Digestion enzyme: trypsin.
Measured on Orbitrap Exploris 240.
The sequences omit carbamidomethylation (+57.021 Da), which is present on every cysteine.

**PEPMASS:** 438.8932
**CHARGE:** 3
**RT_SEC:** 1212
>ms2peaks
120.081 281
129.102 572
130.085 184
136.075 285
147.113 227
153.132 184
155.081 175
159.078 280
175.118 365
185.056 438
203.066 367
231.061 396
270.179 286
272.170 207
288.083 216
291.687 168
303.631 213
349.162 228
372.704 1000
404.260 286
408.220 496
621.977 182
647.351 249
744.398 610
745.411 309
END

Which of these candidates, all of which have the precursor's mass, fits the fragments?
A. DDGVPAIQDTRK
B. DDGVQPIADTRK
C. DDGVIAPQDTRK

DDGVIAPQDTRK, candidate C.

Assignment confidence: 0.99
Ion assignments:
147.11 → y1
404.26 → y3
647.35 → y5
744.40 → y6
372.70 → y6²⁺
408.22 → y7²⁺
231.06 → b2
288.08 → b3
129.10 → y1-H2O
130.09 → y1-NH3
203.07 → a2
270.18 → GVI internal